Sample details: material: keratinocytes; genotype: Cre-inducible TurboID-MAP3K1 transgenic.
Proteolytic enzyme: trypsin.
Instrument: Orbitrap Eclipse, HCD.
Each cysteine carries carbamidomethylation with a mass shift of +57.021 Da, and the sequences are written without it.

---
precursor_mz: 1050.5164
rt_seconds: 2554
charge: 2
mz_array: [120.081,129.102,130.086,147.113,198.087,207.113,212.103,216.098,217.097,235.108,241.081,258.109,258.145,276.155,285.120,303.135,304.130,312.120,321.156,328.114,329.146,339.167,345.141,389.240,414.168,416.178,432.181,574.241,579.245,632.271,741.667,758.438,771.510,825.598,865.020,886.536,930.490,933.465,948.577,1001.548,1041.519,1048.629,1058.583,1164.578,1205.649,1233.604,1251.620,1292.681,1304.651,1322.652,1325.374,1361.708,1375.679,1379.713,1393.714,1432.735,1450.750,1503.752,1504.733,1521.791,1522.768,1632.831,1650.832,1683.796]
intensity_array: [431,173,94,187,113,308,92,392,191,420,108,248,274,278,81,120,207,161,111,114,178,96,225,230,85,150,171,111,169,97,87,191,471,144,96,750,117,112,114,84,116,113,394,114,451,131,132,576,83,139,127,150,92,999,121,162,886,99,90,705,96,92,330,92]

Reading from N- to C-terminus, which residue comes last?
K (lysine).

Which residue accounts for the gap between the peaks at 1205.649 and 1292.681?
gap=87.032; residue=serine (S); residue mass=87.032

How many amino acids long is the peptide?
19 amino acid residues.

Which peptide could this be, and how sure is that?
FSSQEAASSFGDDRLLIEK, probability 99%

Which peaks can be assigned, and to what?
  120.081 immonium F
  129.102 y1-H2O+
  130.086 y1-NH3+
  147.113 y1+
  198.087 internal SQ-H2O
  207.113 a2+
  216.098 internal SQ
  217.097 b2-H2O+
  235.108 b2+
  258.109 internal QE
  258.145 y2-H2O+
  276.155 y2+
  304.130 b3-H2O+
  329.146 internal QEA
  345.141 internal SQE
  389.240 y3+
  416.178 internal SQEA
  579.245 b5+
  632.271 b6-H2O+
  771.510 y6+
  886.536 y7+
  933.465 y17++
  1041.519 prec-H2O++
  1058.583 y9+
  1205.649 y10+
  1292.681 y11+
  1361.708 y12-H2O+
  1379.713 y12+
  1432.735 y13-H2O+
  1450.750 y13+
  1521.791 y14+
  1632.831 y15-H2O+
  1650.832 y15+

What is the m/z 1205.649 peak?
m/z 1205.649 is assigned as y10+, that is, the last 10 residues (FGDDRLLIEK), charge 1+.

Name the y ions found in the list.
y1, y2, y3, y6, y7, y9, y10, y11, y12, y13, y14, y15 and y17.